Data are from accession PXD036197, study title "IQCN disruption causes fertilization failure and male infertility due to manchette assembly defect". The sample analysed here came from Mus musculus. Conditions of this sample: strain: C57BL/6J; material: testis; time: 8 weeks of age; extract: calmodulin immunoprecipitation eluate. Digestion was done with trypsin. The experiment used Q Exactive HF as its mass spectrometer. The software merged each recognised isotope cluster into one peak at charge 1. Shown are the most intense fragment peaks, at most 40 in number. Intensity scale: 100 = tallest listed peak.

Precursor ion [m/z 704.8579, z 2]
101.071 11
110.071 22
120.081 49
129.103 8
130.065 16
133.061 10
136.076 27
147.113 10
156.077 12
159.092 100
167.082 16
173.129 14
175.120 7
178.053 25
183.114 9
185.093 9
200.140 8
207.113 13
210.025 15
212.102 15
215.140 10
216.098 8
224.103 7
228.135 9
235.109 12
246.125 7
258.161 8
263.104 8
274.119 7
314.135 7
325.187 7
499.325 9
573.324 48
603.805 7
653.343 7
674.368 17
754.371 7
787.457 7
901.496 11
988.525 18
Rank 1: FSWSNLTPSELK - near certain, 99%
Mods: none
Mass error: -1.5 ppm
Matched intensity: 59%
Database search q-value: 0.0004
Protein: Beta-galactosidase-1-like protein 3 (Glb1l3, A2RSQ1)
Protein positions: 27-38
Taxon: Mus musculus
Precursor neutral mass: 1407.701 Da
Stretches of unproven order: F1-S2, P8-L11
Matched peaks:
101.071 11 ?
110.071 22 ?
120.081 49 imm. F
129.103 8 y1-H2O+
130.065 16 ?
133.061 10 ?
136.076 27 ?
147.113 10 y1+
156.077 12 ?
159.092 100 imm. W
167.082 16 internal PS-H2O
173.129 14 ?
175.120 7 ?
178.053 25 ?
183.114 9 ?
185.093 9 internal PS
200.140 8 internal NL-CO
207.113 13 a2+
210.025 15 ?
212.102 15 ?
215.140 10 internal LT
216.098 8 ?
224.103 7 ?
228.135 9 internal NL
235.109 12 b2+
246.125 7 internal SW-CO
258.161 8 ?
263.104 8 ?
274.119 7 internal SW
314.135 7 internal PSE
325.187 7 ?
499.325 9 ?
573.324 48 y5+
603.805 7 ?
653.343 7 ?
674.368 17 y6+
754.371 7 ?
787.457 7 y7+
901.496 11 y8+
988.525 18 y9+